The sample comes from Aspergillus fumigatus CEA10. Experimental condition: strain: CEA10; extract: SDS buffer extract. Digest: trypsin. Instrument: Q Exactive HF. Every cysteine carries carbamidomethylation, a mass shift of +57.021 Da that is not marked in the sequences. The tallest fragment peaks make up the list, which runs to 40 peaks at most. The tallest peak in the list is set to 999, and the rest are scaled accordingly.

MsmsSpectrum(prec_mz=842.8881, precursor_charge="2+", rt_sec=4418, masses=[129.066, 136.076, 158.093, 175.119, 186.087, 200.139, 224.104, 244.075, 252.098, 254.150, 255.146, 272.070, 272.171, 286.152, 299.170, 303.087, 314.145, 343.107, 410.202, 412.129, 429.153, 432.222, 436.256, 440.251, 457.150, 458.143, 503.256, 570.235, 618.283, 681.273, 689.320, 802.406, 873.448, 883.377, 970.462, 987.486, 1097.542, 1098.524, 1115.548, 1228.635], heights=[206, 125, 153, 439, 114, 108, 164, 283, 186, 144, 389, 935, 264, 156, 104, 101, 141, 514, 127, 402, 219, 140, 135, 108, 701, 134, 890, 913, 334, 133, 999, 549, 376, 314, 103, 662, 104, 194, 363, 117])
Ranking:
1) [Gln->pyro-Glu]-QCANLQNAIADAEQR (0.99)
PTMs: cyclisation to pyroglutamate on the N-terminus; Formula: C67H109N23O26S; Monoisotopic mass: 1683.7635 Da; Precursor mass error: -1.1 ppm; Matched intensity: 79%; Backbone bonds with an ion: 12 of 14; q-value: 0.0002; Source protein: Keratin, type II cytoskeletal 5 (KRT5, P13647); Residues: 406-420; Species: Homo sapiens; Precursor neutral mass: 1683.762 Da; Stretches of unproven order: Q1-C2, E13-Q14
Fragment matches: 175.119 (y1) | 432.222 (y3) | 503.256 (y4) | 618.283 (y5) | 689.320 (y6) | 802.406 (y7) | 873.448 (y8) | 987.486 (y9) | 1115.548 (y10) | 1228.635 (y11) | 272.070 (b2) | 343.107 (b3) | 457.150 (b4) | 570.235 (b5) | 883.377 (b8) | 158.093 (y1-NH3) | 286.152 (y2-NH3) | 970.462 (y9-NH3) | 1097.542 (y10-H2O) | 1098.524 (y10-NH3) | 681.273 (b6-NH3) | 244.075 (a2) | 429.153 (a4) | 186.087 (AN internal) | 299.170 (ANL internal) | 314.145 (QNA internal)